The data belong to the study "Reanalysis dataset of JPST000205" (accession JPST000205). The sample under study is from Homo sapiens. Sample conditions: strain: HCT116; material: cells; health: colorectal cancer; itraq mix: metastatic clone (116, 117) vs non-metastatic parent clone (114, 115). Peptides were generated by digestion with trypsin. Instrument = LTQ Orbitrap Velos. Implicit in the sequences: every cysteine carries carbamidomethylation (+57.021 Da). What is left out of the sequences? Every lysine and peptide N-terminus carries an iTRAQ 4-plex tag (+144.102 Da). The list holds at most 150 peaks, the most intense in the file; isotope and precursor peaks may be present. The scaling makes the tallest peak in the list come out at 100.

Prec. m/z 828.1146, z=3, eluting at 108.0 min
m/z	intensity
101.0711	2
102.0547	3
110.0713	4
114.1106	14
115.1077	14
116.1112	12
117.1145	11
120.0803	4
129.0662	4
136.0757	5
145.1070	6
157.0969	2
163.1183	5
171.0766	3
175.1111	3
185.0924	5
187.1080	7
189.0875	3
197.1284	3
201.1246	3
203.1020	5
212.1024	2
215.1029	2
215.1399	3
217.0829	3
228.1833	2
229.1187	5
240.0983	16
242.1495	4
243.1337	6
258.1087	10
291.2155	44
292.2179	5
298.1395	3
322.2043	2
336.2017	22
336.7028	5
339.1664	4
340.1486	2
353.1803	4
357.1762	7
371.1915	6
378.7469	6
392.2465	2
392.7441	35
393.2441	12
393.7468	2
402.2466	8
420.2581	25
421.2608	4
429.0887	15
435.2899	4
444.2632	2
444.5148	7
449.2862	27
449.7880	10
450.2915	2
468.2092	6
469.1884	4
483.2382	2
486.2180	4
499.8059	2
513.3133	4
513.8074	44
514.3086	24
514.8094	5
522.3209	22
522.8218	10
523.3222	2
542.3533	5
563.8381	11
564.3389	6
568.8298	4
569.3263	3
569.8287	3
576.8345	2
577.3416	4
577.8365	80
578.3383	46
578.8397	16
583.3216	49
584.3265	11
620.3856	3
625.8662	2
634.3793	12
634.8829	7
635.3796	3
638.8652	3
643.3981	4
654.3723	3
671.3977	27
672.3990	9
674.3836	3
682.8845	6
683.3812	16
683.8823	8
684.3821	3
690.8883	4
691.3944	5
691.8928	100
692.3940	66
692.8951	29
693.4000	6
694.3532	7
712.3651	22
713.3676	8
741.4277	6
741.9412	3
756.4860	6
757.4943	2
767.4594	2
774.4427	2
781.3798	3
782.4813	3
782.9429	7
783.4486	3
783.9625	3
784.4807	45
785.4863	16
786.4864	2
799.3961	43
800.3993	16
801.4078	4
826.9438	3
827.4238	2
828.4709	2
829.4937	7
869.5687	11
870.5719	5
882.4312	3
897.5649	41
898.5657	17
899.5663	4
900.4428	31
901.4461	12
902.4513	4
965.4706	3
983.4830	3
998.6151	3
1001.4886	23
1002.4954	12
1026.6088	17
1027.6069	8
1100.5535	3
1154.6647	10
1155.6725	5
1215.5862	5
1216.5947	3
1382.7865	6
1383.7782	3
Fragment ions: [(101.0711, "immonium Q"), (102.0547, "immonium E"), (114.1106, "reporter"), (115.1077, "reporter"), (116.1112, "reporter"), (117.1145, "reporter"), (136.0757, "immonium Y"), (171.0766, "TS-H2O internal"), (185.0924, "TT-H2O internal"), (187.1080, "DV-CO internal"), (189.0875, "TS internal"), (201.1246, "VT internal"), (203.1020, "TT internal"), (215.1029, "DV internal"), (215.1399, "EI-CO internal"), (217.0829, "SE internal"), (229.1187, "LD internal"), (240.0983, "QE-H2O internal"), (242.1495, "IQ internal"), (243.1337, "EI internal"), (258.1087, "QE internal"), (291.2155, "y(1)"), (292.2179, "y(1) M+1"), (336.2017, "b(4) 2+"), (336.7028, "b(4) 2+ M+1"), (353.1803, "IQE-H2O internal"), (357.1762, "QLD internal"), (371.1915, "IQE internal"), (392.7441, "b(5) 2+"), (393.2441, "b(5) 2+ M+1"), (393.7468, "b(5) 2+ M+2"), (402.2466, "y(2)-H2O"), (420.2581, "y(2)"), (421.2608, "y(2) M+1"), (449.2862, "b(6) 2+"), (449.7880, "b(6) 2+ M+1"), (450.2915, "b(6) 2+ M+2"), (486.2180, "EQLD internal"), (513.8074, "b(7) 2+"), (514.3086, "b(7) 2+ M+1"), (514.8094, "b(7) 2+ M+2"), (542.3533, "b(3)"), (568.8298, "b(8)-H2O 2+"), (569.3263, "b(8)-H2O 2+ M+1"), (569.8287, "b(8)-H2O 2+ M+2"), (577.8365, "b(8) 2+"), (578.3383, "b(8) 2+ M+1"), (578.8397, "b(8) 2+ M+2"), (583.3216, "y(3)"), (584.3265, "y(3) M+1"), (625.8662, "b(9)-NH3 2+"), (634.3793, "b(9) 2+"), (634.8829, "b(9) 2+ M+1"), (635.3796, "b(9) 2+ M+2"), (643.3981, "a(4)"), (654.3723, "b(4)-NH3"), (671.3977, "b(4)"), (672.3990, "b(4) M+1"), (682.8845, "b(10)-H2O 2+"), (683.3812, "b(10)-NH3 2+"), (683.8823, "b(10)-NH3 2+ M+1"), (684.3821, "b(10)-NH3 2+ M+2"), (691.8928, "b(10) 2+"), (692.3940, "b(10) 2+ M+1"), (692.8951, "b(10) 2+ M+2"), (693.4000, "b(10) 2+ M+3"), (694.3532, "y(4)-H2O"), (712.3651, "y(4)"), (713.3676, "y(4) M+1"), (741.4277, "b(11) 2+"), (756.4860, "a(5)"), (757.4943, "a(5) M+1"), (767.4594, "b(5)-NH3"), (781.3798, "y(5)-H2O"), (782.9429, "b(12)-H2O 2+"), (783.4486, "b(12)-H2O 2+ M+1"), (784.4807, "b(5)"), (785.4863, "b(5) M+1"), (786.4864, "b(5) M+2"), (799.3961, "y(5)"), (800.3993, "y(5) M+1"), (801.4078, "y(5) M+2"), (869.5687, "a(6)"), (870.5719, "a(6) M+1"), (882.4312, "y(6)-H2O"), (897.5649, "b(6)"), (898.5657, "b(6) M+1"), (899.5663, "b(6) M+2"), (900.4428, "y(6)"), (901.4461, "y(6) M+1"), (902.4513, "y(6) M+2"), (983.4830, "y(7)-H2O"), (998.6151, "a(7)"), (1001.4886, "y(7)"), (1002.4954, "y(7) M+1"), (1026.6088, "b(7)"), (1027.6069, "b(7) M+1"), (1100.5535, "y(8)"), (1154.6647, "b(8)"), (1155.6725, "b(8) M+1"), (1215.5862, "y(9)"), (1216.5947, "y(9) M+1"), (1382.7865, "b(10)"), (1383.7782, "b(10) M+1")]
Candidates, best first:
* RIQEIIEQLDVTTSEYEK: confident, 99%
PTMs: only the fixed ones; Monoisotopic mass: 2481.3206 Da; Mass error: +0.5 ppm; Share of listed intensity explained: 87%; Neutral mass: 2481.322 Da; Residues whose order the peaks leave open: R1-Q3